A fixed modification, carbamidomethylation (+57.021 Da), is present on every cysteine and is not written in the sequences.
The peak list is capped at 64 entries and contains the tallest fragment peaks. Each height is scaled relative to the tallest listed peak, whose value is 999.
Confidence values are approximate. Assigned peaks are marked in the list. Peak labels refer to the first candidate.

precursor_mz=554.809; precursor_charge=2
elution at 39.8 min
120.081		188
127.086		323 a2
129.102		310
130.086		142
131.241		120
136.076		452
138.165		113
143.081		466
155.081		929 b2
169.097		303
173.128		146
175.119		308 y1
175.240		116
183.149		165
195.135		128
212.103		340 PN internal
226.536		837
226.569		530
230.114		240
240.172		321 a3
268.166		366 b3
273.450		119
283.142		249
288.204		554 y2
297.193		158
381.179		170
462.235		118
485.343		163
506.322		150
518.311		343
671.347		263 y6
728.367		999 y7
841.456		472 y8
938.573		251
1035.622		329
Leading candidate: GPIIGPNGDIR
Posterior probability: 99%
Modifications: none | Chemical formula: C48H81N15O15 | Calculated mass: 1107.6037 Da | Bond coverage: 6 of 10 | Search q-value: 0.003 | From protein: NAD-binding protein (FOMPIDRAFT_158748, S8DZD4) | Protein positions: 146-156 | Observed mass: 1107.603 Da

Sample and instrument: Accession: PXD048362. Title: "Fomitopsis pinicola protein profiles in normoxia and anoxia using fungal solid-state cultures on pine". Taxon: Fomitopsis pinicola. The digestion used trypsin. Measured on Orbitrap Exploris 480.